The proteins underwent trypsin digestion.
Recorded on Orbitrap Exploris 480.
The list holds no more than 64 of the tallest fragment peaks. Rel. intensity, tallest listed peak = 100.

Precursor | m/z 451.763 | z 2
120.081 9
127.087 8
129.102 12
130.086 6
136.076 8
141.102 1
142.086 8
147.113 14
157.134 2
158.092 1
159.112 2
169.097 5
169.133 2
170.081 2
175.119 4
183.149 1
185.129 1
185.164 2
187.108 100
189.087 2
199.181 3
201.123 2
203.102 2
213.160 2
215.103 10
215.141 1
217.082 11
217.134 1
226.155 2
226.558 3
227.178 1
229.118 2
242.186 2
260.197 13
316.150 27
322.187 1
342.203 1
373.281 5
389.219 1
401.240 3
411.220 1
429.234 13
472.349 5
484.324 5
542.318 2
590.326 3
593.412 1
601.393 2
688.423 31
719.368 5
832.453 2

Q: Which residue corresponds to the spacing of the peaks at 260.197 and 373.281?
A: The separation is 113.084, consistent with leucine or isoleucine (L/I) at residue mass 113.084.

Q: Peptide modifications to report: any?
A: Modifications to report: none.

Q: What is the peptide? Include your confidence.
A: DVSEVIIK
P(correct): 0.99

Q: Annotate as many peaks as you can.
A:
129.10: y1-H2O
130.09: y1-NH3
147.11: y1
185.16: internal VI-CO
187.11: a2
189.09: internal SE-CO
199.18: internal II-CO
201.12: internal EV-CO
213.16: internal VI
215.10: b2
217.08: internal SE
227.18: internal II
229.12: internal EV
242.19: y2-H2O
260.20: y2
316.15: internal VSE
342.20: internal EVI
373.28: y3
429.23: internal SEVI
472.35: y4
601.39: y5
688.42: y6